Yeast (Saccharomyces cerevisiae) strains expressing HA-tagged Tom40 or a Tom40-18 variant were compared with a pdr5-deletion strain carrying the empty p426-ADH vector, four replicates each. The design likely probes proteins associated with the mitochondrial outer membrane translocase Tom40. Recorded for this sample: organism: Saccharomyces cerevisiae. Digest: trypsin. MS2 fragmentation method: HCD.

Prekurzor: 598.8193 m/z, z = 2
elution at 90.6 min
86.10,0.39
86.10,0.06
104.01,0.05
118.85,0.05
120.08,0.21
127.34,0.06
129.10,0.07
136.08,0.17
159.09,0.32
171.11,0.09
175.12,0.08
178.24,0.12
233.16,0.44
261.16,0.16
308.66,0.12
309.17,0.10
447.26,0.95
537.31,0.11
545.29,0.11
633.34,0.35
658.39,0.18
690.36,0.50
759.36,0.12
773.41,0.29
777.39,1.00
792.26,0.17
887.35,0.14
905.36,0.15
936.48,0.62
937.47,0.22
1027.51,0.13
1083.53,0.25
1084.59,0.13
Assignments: y1+ +R at 175.12, y4+ +QLE at 545.29, y5+ +L at 658.39, y6+ +D at 773.41, y7+ +Y at 936.48, y8+ +F at 1083.53, b2+ +IF at 261.16, a2+ at 233.16, immonium L/I at 86.10, immonium F at 120.08, immonium Y at 136.08
Top candidate: IFYDLQLER
P(correct): 0.99
Formula: C56H85N13O16
Calculated mass: 1195.6237 Da
Error: +0.3 ppm
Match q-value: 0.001
Precursor neutral mass: 1195.624 Da
Order not fixed by the main ion series: Q6-E8